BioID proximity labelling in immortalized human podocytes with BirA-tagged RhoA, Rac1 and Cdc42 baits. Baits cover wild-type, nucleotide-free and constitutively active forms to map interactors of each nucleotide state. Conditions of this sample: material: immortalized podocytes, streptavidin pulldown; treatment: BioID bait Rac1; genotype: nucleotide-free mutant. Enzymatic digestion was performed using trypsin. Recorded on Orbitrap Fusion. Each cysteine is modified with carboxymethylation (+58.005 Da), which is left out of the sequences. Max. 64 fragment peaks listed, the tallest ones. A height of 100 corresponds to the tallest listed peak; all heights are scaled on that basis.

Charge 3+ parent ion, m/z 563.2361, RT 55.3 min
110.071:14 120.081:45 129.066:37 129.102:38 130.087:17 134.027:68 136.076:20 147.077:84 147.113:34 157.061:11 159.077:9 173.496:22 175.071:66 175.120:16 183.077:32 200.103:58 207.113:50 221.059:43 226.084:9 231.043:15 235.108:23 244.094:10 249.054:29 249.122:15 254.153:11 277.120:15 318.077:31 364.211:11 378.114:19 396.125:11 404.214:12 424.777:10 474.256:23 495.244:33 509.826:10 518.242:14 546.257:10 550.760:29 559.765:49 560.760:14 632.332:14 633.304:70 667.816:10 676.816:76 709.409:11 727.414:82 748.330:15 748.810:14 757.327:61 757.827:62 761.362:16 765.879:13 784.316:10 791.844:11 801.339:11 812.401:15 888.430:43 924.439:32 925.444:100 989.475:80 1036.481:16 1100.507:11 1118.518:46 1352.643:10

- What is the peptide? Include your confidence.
  1. SSCSFETCPRPTEK (prob. 0.99)

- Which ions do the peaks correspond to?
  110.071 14 n/a
120.081 45 F immonium
129.066 37 n/a
129.102 38 y1-H2O
130.087 17 y1-NH3
134.027 68 n/a
136.076 20 n/a
147.077 84 a2
147.113 34 y1
157.061 11 b2-H2O
159.077 9 n/a
173.496 22 n/a
175.071 66 b2
175.120 16 n/a
183.077 32 n/a
200.103 58 n/a
207.113 50 int SF-CO
221.059 43 int SC-CO
226.084 9 n/a
231.043 15 int SC-H2O
235.108 23 int SF
244.094 10 n/a
249.054 29 int SC
249.122 15 n/a
254.153 11 n/a
277.120 15 int FE
318.077 31 b3-H2O
364.211 11 y6²⁺
378.114 19 int CSF-H2O
396.125 11 int CSF
404.214 12 n/a
424.777 10 n/a
474.256 23 y4
495.244 33 y8²⁺
509.826 10 n/a
518.242 14 n/a
546.257 10 n/a
550.760 29 y9-H2O²⁺
559.765 49 y9²⁺
560.760 14 n/a
632.332 14 n/a
633.304 70 y10²⁺
667.816 10 y11-H2O²⁺
676.816 76 y11²⁺
709.409 11 y6-H2O
727.414 82 y6
748.330 15 y12-H2O²⁺
748.810 14 y12-NH3²⁺
757.327 61 y12²⁺
757.827 62 y12²⁺ iso1
761.362 16 n/a
765.879 13 n/a
784.316 10 n/a
791.844 11 y13-H2O²⁺
801.339 11 n/a
812.401 15 n/a
888.430 43 y7
924.439 32 n/a
925.444 100 n/a
989.475 80 y8
1036.481 16 n/a
1100.507 11 y9-H2O
1118.518 46 y9
1352.643 10 y11

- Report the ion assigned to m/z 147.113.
  The m/z 147.113 peak is y1, meaning the last residue (K), charge 1+.

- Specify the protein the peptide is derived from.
  Myosin phosphatase Rho-interacting protein (MPRIP, Q6WCQ1), residues 501 to 514.

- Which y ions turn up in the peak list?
  y1, y4, y6, y7, y8, y9, y10, y11 and y12.

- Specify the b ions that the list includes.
  b2.